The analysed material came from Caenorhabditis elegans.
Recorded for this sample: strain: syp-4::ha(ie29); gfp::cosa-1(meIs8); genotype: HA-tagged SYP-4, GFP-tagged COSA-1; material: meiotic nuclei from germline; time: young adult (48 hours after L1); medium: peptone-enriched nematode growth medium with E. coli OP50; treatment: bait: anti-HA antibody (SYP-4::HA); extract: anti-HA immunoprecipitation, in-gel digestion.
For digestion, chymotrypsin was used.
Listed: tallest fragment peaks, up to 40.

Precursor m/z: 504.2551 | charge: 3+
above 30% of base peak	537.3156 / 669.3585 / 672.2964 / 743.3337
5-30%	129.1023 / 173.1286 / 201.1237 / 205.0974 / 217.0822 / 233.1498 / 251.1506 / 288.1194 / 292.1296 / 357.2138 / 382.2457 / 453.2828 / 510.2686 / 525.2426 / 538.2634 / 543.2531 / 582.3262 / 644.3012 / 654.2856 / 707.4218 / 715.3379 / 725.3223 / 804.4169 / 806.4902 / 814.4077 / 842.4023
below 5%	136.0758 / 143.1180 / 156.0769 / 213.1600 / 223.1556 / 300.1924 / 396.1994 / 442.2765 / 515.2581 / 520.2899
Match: ERQEEAVSEAIHL 99%
Elemental formula: C63H103N19O24 | Calculated monoisotopic mass: 1509.7423 Da | Precursor mass error: +0.8 ppm | Explained intensity: 50% | Bonds covered: 7 of 12 | Termini: one end was not made by the enzyme | Residues whose order the peaks leave open: E1-E4, I11-L13
Annotation:
mz,ion
743.3337,b_6
672.2964,b_5
669.3585,y_6
715.3379,a_6
543.2531,b_4
251.1506,y_2-H2O
288.1194,int. SEA
453.2828,y_4
644.3012,a_5
814.4077,a_7
582.3262,y_5
382.2457,y_3
725.3223,b_6-H2O
842.4023,b_7
525.2426,b_4-H2O
654.2856,b_5-H2O
515.2581,a_4
396.1994,b_3-H2O